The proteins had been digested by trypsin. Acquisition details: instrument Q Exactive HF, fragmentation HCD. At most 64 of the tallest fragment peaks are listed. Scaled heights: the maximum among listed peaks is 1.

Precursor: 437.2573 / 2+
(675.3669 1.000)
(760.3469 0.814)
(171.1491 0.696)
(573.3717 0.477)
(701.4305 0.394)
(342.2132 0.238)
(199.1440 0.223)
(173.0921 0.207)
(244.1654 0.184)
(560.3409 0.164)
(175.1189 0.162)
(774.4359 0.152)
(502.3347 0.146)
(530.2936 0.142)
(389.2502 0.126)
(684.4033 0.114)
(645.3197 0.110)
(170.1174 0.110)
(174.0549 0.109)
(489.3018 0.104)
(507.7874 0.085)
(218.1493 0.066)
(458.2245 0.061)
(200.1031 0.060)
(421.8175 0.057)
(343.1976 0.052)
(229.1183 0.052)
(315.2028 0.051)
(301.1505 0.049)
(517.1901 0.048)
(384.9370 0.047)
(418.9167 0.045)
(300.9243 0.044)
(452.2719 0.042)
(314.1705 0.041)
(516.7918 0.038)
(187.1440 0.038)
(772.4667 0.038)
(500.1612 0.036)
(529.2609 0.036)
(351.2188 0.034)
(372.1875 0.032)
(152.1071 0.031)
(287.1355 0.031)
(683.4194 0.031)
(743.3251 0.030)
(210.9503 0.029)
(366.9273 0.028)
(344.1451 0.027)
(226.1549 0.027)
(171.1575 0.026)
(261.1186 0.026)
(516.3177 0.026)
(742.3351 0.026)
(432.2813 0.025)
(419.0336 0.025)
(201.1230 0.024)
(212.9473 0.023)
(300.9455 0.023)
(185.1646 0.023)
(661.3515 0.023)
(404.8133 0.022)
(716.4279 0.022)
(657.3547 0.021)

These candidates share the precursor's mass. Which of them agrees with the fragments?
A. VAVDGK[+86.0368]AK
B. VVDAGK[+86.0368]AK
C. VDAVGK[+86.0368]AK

Result: B, VVDAGK[+86.0368]AK. The matched b and y ions number 4 for A, 8 for B and 4 for C.

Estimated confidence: 90%
What each peak is:
a_2: 171.1491
b_2: 199.1440
y_2-NH3: 201.1230
y_2: 218.1493
b_3: 314.1705
internal-AGK[+86.0368]: 343.1976
y_3: 432.2813
internal-DAGK[+86.0368]: 458.2245
y_4: 489.3018
y_5: 560.3409
y_6-H2O: 657.3547
y_6: 675.3669
y_7: 774.4359